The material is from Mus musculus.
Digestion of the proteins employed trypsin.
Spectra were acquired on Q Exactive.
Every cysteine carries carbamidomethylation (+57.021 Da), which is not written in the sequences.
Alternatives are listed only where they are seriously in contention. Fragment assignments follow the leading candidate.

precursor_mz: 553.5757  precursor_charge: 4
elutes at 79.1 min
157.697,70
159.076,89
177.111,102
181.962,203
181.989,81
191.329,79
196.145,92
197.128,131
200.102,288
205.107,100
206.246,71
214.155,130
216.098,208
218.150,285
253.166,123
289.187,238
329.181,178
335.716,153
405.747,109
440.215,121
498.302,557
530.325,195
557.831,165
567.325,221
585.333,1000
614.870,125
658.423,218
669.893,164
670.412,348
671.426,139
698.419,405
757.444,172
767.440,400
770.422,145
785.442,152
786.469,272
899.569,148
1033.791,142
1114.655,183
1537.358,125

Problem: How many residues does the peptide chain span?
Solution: Residue count: 20.

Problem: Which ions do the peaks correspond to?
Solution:
| m/z | ion |
|---|---|
| 159.076 | SA internal |
| 200.102 | AQ internal |
| 216.098 | SQ internal |
| 218.150 | y2 |
| 253.166 | b2-NH3 |
| 289.187 | y3 |
| 329.181 | QLS internal |
| 498.302 | b4 |
| 530.325 | y5 |
| 557.831 | y10²⁺ |
| 567.325 | b5-H2O |
| 585.333 | b5 |
| 658.423 | y6 |
| 669.893 | y12-NH3²⁺ |
| 698.419 | b6 |
| 757.444 | y14²⁺ |
| 767.440 | b7-H2O |
| 785.442 | b7 |
| 899.569 | y8 |
| 1114.655 | y10 |

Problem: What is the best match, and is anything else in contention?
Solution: IRIDSLSAQLSQLQKQLAAK
How sure: 0.99

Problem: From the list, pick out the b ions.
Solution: b4, b5, b6 and b7.

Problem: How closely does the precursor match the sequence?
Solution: By calculation the m/z is 553.5759, which means an error of -0.4 ppm.

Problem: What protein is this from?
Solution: Prelamin-A/C (Lmna, P48678), residues 297 to 316.

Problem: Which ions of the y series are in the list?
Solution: y2, y3, y5, y6, y8, y10 and y14.